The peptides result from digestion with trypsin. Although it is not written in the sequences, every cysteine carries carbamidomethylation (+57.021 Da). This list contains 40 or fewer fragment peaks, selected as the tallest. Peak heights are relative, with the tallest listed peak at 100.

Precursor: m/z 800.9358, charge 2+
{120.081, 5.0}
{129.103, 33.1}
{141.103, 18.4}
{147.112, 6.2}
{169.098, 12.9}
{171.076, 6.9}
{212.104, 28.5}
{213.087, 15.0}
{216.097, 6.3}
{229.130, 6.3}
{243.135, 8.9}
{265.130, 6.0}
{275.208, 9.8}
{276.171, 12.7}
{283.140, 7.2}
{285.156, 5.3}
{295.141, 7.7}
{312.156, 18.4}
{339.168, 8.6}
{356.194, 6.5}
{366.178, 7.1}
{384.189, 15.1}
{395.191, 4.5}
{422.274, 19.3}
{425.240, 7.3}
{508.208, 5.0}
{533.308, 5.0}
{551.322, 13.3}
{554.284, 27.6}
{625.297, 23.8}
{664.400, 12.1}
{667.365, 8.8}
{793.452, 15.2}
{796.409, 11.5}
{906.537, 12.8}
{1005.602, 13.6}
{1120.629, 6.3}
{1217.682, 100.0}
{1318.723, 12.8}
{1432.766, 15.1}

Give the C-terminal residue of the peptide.
Lysine (K).

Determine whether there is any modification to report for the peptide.
No, none.

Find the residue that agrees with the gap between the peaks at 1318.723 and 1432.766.
The distance between the peaks is 114.043, which fits the residue mass of asparagine (N), 114.043.

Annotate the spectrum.
147.11: y1; 275.21: y2; 422.27: y3; 551.32: y4; 664.40: y5; 793.45: y6; 906.54: y7; 1005.60: y8; 1120.63: y9; 1217.68: y10; 1318.72: y11; 1432.77: y12; 169.10: b2; 283.14: b3; 384.19: b4; 129.10: y1-H2O; 533.31: y4-H2O; 265.13: b3-H2O; 366.18: b4-H2O; 141.10: a2; 356.19: a4; 212.10: int(PN); 213.09: int(PD); 216.10: int(NT); 243.14: int(LE); 276.17: int(FK); 312.16: int(PDV); 425.24: int(PDVL); 554.28: int(PDVLE); 667.37: int(PDVLEI); 120.08: immonium F

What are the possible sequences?
APNTPDVLEIEFKK
Confidence: 0.99
Other candidates: none

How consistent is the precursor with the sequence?
Calculated m/z 800.9327 implies an error of +3.9 ppm.

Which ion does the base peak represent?
You are looking at y10 at m/z 1217.682, which corresponds to the last 10 residues (PDVLEIEFKK), charge 1+.